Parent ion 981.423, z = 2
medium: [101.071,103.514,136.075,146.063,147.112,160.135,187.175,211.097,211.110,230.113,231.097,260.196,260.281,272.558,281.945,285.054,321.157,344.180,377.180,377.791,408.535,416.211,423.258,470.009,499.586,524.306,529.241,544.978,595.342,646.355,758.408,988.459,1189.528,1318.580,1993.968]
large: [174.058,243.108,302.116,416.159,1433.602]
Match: [Acetyl]-MQNIDESNDDYATYLK 99%
Molecular formula: C83H124N20O33S; Monoisotopic mass: 1960.8360 Da; Share of listed intensity explained: 64%; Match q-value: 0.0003; Source protein: Uncharacterized protein LOC116295671 (LOC116295671, A0A6P8HVN0); Measured neutral mass: 1960.831 Da
Interpreted peaks:
Imm-Q 101.071
Imm-Y 136.075
a1 146.063
y1 147.112
b1 174.058
internal-QN 243.108
y2 260.196
b2 302.116
b3 416.159
y3 423.258
y4 524.306
b4 529.241
y5 595.342
y6 758.408
y8 988.459
y10 1189.528
y11 1318.580
y12 1433.602

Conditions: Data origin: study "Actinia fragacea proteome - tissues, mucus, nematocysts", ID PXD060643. Species sampled: Actinia fragacea. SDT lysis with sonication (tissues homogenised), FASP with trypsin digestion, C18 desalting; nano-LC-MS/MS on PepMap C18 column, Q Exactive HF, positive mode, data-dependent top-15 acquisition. Experimental condition: material: nematocysts; extract: SDT buffer protein extract, trypsin digest. Peptides were produced with trypsin as the protease. MS used: Q Exactive HF.